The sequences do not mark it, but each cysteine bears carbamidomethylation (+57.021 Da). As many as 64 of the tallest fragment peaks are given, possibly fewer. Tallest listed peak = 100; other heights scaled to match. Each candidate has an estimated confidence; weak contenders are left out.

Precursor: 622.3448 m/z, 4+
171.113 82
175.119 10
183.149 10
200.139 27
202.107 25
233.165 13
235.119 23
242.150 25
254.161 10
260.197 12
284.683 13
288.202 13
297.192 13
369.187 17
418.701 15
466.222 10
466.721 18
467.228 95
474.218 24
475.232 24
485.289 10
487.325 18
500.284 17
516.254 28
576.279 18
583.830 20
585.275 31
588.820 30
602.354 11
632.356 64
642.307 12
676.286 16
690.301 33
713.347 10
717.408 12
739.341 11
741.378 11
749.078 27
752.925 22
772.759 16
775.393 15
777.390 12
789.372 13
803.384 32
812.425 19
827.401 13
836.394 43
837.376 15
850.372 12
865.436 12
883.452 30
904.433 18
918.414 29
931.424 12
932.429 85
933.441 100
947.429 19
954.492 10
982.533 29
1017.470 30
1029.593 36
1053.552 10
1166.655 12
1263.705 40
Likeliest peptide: VAAPAKEDTVAAVPHGGTLVDLNLK (probable)
Modified residues: none
Mass error: -1.6 ppm
Bonds covered: 11 of 24
Source protein: sulfate adenylyltransferase (ATS, D8LRL3)
Organism: Ectocarpus siliculosus
Peptide ends: one end was not made by the enzyme
Order not shown by the fragments: V1-A2, P4-T9, A12-V13, G16-V20, L22-N23, L24-K25
Fragment annotation: 171.113 = b2+; 242.150 = b3+; 260.197 = y2+; 297.192 = PAK internal; 474.218 = KEDT internal; 487.325 = y4+; 583.830 = y11++; 602.354 = y5+; 632.356 = y12++; 642.307 = PAKEDT internal; 717.408 = y14++; 749.078 = y22+++; 752.925 = y15++; 772.759 = y23+++; 865.436 = b9-H2O+; 883.452 = b9+; 1029.593 = y10+; 1053.552 = b11+; 1166.655 = y11+; 1263.705 = y12+

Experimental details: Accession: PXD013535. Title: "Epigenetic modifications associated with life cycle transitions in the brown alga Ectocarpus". Sample species: Ectocarpus siliculosus. The sample: strain: Ec32; material: histones from isolated nuclei; extract: acid-extracted histones, SDS-PAGE gel band, protease digest. Enzyme: trypsin. Spectra were recorded on Q Exactive HF-X using HCD fragmentation.